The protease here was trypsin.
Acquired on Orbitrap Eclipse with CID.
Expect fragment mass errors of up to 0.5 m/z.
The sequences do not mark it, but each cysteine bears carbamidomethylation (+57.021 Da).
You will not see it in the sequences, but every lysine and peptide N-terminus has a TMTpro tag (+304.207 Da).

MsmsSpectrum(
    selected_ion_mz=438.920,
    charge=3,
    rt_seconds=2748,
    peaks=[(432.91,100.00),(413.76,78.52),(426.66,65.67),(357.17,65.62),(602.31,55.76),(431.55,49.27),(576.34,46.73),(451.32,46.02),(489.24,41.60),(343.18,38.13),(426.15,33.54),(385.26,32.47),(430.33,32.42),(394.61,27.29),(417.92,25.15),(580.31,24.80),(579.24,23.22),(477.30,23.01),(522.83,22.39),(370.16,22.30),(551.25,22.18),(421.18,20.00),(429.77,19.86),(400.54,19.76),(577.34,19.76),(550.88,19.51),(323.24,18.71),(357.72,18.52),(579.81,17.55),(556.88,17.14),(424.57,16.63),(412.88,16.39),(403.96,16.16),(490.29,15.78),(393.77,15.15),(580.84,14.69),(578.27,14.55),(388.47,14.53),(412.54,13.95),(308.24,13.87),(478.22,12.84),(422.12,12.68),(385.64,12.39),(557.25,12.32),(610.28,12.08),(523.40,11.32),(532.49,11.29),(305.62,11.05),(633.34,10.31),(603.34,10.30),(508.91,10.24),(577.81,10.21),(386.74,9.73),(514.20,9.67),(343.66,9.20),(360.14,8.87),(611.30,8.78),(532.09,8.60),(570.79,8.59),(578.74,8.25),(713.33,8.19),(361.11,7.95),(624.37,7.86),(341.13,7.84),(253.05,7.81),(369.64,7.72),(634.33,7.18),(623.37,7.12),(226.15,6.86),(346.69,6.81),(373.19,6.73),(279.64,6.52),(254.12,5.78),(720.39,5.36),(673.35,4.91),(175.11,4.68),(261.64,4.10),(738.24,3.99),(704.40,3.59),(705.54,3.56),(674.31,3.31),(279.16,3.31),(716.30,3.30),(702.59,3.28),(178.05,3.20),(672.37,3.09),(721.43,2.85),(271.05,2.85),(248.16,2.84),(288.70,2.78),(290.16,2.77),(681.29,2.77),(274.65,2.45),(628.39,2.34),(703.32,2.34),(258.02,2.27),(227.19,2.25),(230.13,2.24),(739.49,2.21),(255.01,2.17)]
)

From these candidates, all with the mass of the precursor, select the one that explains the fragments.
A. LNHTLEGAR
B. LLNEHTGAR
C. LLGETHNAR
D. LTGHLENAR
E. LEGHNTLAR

D fits best. b and y ions matched in the spectrum: 6 for A, 5 for B, 5 for C, 13 for D and 3 for E.

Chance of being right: 90%
What each peak is: 175.11 -> y1; 357.17 -> b4(2+); 360.14 -> y3; 370.16 -> y6(2+); 413.76 -> b5(2+); 432.91 -> parent-18(3+); 489.24 -> y4; 490.29 -> y4 iso1; 570.79 -> b8(2+); 576.34 -> b3; 577.34 -> b3 iso1; 602.31 -> y5; 603.34 -> y5 iso1; 713.33 -> b4; 739.49 -> y6